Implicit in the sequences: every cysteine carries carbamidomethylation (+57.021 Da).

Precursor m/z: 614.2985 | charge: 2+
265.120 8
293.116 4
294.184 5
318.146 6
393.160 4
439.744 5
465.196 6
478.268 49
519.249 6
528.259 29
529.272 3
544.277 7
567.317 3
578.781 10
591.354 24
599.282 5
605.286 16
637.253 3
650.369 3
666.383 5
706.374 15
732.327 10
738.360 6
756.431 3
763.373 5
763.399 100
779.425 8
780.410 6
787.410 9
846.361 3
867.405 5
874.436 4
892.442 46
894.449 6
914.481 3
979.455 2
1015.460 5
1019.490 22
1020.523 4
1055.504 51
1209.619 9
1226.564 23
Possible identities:
* ATYEGDIPSFK, probability 50%
* ATYEGDLPSFK, probability 50%
These differ only by I and L, which have the same mass.
Precursor neutral mass: 1226.582 Da
Fragment ions for the leading candidate: 265.120 (int TY), 293.116 (int YE), 294.184 (y2), 318.146 (b3-18), 465.196 (b4), 478.268 (y4), 519.249 (y9-18^2+), 528.259 (y9^2+), 578.781 (y10^2+), 591.354 (y5), 605.286 (p-18^2+), 637.253 (b6), 706.374 (y6), 732.327 (b7-18), 763.399 (y7), 874.436 (y8-18), 892.442 (y8), 1055.504 (y9)

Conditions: The peptides come from proteins digested with trypsin. Instrument for these spectra: timsTOF HT.